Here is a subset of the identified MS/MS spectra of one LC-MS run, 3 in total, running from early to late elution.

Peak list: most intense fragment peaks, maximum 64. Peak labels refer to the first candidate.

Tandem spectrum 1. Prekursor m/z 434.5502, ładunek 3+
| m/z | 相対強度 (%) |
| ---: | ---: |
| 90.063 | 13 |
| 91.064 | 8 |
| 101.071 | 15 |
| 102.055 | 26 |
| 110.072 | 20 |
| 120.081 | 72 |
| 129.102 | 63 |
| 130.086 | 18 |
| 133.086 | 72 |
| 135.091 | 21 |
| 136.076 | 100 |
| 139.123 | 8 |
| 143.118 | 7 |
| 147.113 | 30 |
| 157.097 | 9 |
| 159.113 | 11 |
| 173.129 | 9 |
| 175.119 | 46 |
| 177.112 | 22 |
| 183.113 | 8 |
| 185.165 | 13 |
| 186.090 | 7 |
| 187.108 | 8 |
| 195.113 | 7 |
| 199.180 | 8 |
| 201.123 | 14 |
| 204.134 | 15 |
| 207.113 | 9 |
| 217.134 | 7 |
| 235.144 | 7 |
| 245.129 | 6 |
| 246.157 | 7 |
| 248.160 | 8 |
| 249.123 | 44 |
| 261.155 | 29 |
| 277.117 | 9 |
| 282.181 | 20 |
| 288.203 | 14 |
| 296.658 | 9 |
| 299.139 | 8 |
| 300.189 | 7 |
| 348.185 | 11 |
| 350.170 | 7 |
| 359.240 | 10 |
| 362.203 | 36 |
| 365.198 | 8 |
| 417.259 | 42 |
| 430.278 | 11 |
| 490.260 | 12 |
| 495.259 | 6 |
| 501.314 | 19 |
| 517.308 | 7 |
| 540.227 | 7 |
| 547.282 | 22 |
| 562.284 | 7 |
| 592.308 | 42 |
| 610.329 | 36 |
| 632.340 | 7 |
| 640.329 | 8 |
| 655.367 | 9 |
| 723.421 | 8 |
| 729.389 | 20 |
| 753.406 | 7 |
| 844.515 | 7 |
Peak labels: y1 +K 147.113, y2 +G 204.134, y3 +G 261.155, y4 +T 362.203, y6 +EA 562.284, b2 +IS 201.123, b3 +V 300.189, y1-H2O 129.102, y1-NH3 130.086, y2-NH3 187.108, b2-H2O 183.113, b3-H2O 282.181, a2 173.129, SVY internal 350.170, Imm-E 102.055, Imm-Y 136.076
Best candidate: ISVYYNEATGGK [secure]
Modified residues: none
Calculated mass: 1300.6299 Da
Error: -0.9 ppm
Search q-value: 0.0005
From protein: Tubulin beta-5 chain (Tubb5, P99024)
Observed mass: 1300.629 Da

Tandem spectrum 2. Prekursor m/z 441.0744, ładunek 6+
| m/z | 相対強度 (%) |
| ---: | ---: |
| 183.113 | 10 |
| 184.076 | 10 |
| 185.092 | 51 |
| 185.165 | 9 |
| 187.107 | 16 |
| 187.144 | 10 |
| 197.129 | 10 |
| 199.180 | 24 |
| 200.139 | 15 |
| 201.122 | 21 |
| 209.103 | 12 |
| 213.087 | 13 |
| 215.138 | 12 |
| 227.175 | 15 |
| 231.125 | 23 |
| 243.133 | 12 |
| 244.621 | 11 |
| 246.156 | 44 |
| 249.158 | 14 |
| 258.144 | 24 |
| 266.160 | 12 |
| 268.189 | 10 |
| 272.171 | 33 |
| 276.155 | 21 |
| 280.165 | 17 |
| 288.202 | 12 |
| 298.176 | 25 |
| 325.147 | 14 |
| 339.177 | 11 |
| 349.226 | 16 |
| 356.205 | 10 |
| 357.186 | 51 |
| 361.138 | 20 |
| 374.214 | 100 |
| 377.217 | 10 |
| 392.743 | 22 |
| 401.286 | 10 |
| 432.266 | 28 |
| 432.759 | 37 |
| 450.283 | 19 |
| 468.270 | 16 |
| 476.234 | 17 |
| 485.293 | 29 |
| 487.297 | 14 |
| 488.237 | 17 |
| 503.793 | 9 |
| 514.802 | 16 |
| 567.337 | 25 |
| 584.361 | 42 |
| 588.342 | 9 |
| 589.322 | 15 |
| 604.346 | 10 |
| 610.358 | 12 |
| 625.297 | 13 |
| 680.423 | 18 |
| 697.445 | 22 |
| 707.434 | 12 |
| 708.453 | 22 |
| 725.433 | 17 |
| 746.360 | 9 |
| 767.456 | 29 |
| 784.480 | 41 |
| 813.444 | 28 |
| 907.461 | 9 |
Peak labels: y2 +AR 246.156, y3 +Q 374.214, y4 +I 487.297, y5 +T 588.342, b2 +KH 266.160, b4 +AL 450.283, y3-H2O 356.205, y3-NH3 357.186
Best candidate: KHALLEADVAAHQDRIDGITIQAR [probable]
Modified residues: none
Calculated mass: 2640.4096 Da
Error: -2.6 ppm
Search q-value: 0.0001
From protein: Spectrin alpha chain, non-erythrocytic 1 (Sptan1, P16546)
Observed mass: 2640.403 Da

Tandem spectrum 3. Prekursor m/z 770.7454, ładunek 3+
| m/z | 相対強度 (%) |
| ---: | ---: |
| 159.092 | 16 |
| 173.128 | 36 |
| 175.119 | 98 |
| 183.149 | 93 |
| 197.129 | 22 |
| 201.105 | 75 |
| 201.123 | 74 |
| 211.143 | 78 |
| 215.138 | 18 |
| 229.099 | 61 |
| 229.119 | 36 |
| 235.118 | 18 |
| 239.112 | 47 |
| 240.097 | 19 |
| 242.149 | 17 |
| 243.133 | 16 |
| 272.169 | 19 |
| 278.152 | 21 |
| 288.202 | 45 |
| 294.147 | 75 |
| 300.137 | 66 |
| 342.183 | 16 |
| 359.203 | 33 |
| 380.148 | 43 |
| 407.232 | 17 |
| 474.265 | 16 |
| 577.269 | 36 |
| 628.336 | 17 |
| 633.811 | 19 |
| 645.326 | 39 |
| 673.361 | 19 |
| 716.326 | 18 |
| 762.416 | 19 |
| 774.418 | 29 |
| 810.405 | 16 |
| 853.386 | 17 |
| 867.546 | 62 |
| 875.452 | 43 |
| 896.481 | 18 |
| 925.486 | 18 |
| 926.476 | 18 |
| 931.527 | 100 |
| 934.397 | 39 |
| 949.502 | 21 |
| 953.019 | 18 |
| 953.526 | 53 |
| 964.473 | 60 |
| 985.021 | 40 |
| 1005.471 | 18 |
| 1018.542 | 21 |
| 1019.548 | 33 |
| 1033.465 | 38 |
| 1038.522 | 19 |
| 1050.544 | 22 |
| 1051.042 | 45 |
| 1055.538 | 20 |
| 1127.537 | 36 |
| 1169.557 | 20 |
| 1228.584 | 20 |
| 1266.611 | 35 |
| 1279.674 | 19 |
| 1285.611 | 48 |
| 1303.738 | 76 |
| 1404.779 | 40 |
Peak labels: y2 +M(ox)K 294.147, y3 +L 407.232, y8 931.527, y17++ 949.502, y18++ +A 985.021, y19++ +M 1050.544, b2 +LP 211.143, b3 +M 342.183, b12 1266.611, b12++ 633.811, y18-CH4SO++ 953.019, y19-CH4SO++ 1018.542, b10-H2O 1005.471, a2 183.149, PMA internal 300.137, y19++ M+1 1051.042
Best candidate: LPMASSLEHGKDLPSVQLLM(ox)K [probable]
Modified residues: oxidation on M20
Calculated mass: 2309.2123 Da
Error: +0.9 ppm
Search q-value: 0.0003
From protein: Spectrin beta chain (Sptbn2, Q68FG2)
Observed mass: 2309.214 Da

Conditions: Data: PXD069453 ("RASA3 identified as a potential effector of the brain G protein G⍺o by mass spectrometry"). The sample was sourced from Mus musculus. The study asks whether activated Gαo directly binds effector proteins in the brain. Gαo complexes were immunopurified from mouse brain lysates pretreated with GDP or GTPγS, with control IgG immunoprecipitations as negative controls, in triplicate, and analysed by LC-MS/MS to find proteins enriched with active Gαo. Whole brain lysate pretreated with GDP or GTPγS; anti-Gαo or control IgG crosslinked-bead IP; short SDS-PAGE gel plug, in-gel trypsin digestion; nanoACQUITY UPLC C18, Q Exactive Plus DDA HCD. The protease used was trypsin. For these measurements the instrument was Q Exactive Plus.